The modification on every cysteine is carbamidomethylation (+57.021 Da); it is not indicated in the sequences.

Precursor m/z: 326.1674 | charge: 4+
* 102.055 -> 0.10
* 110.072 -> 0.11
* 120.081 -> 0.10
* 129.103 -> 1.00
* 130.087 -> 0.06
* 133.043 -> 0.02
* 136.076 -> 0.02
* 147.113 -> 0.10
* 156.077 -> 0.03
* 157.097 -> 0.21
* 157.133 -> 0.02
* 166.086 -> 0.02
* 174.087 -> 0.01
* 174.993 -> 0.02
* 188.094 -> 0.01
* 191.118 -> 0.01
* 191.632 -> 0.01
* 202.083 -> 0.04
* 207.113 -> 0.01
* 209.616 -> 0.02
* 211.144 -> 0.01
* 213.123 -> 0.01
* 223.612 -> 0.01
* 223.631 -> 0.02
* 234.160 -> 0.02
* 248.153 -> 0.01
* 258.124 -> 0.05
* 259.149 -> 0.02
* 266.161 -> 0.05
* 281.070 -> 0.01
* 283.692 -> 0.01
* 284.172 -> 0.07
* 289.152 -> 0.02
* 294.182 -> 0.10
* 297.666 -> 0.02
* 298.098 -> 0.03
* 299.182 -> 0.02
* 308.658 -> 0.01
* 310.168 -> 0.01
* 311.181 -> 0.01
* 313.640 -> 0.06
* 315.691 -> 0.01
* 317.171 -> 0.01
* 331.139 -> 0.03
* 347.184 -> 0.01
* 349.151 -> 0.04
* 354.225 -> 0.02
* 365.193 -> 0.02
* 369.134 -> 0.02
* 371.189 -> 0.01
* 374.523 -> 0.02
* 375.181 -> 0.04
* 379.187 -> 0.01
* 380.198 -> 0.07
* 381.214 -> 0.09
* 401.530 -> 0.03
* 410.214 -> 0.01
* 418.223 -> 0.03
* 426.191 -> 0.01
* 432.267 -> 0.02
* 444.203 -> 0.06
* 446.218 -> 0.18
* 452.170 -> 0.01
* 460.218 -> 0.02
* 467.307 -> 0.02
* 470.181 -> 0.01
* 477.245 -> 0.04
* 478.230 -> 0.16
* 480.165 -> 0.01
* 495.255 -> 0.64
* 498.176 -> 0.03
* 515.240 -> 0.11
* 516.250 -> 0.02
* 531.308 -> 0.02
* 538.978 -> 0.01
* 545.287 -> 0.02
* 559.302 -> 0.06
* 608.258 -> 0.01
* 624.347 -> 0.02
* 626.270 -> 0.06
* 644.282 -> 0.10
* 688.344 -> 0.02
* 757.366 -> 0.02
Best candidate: VM[+15.9949]RAALEACHK
Reliability: 99%
Elemental formula: C53H92N18O16S2; Explained intensity: 44%; From protein: Alcohol dehydrogenase class-3 (ADH5, P11766); Observed mass: 1300.640 Da
Fragment ions: 102.055 imm(E), 110.072 imm(H), 129.103 y1-H2O, 130.087 y1-NH3, 133.043 imm(C(cam)), 147.113 y1, 258.124 y4 2+, 266.161 y2-H2O, 284.172 y2, 310.168 parent-CH4SO 4+, 313.640 y5-H2O 2+, 379.187 y6 2+, 401.530 y10 3+, 426.191 y3-H2O, 444.203 y3, 515.240 y4, 545.287 b5, 626.270 y5-H2O, 644.282 y5, 757.366 y6

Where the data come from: Sample species: Homo sapiens. Conditions of this sample: method: Q Exactive, LC-MS/MS. For digestion, trypsin was used. Precursors were fragmented using HCD.